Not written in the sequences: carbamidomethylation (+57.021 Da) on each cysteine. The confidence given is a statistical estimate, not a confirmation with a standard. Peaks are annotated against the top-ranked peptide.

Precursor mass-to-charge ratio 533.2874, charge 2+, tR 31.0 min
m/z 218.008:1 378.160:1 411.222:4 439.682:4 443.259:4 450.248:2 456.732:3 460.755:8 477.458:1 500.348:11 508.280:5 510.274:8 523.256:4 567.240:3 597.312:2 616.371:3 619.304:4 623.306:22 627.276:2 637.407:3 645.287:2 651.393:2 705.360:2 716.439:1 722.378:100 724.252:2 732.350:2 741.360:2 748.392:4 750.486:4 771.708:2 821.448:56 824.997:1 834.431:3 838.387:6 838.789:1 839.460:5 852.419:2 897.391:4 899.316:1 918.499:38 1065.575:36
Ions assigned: 508.280 (y4) | 623.306 (y5) | 722.378 (y6) | 821.448 (y7) | 411.222 (y7++) | 918.499 (y8) | 443.259 (b4) | 834.431 (b7) | 705.360 (y6-NH3) | 378.160 (int VDY)
Matches:
* FPVVDYIGR, probability 99%
Modifications: none
Chemical formula: C51H76N12O13
Monoisotopic mass: 1064.5655 Da
Precursor mass error: -4.9 ppm
Protein match: Choline-sulfatase (PDIGIT_LOCUS3884, A0A9W4UAT7)
Protein positions: 830-838
Observed mass: 1064.560 Da
Order not shown by the fragments: Y6-I7, G8-R9

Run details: Taxonomy: Periconia digitata. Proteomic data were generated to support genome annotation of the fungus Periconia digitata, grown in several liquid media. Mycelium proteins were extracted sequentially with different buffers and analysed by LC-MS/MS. Sample details: strain: Y3 (CNCM I-4278); material: mycelium. Protease for the digest: trypsin. The experiment used timsTOF Pro as its mass spectrometer.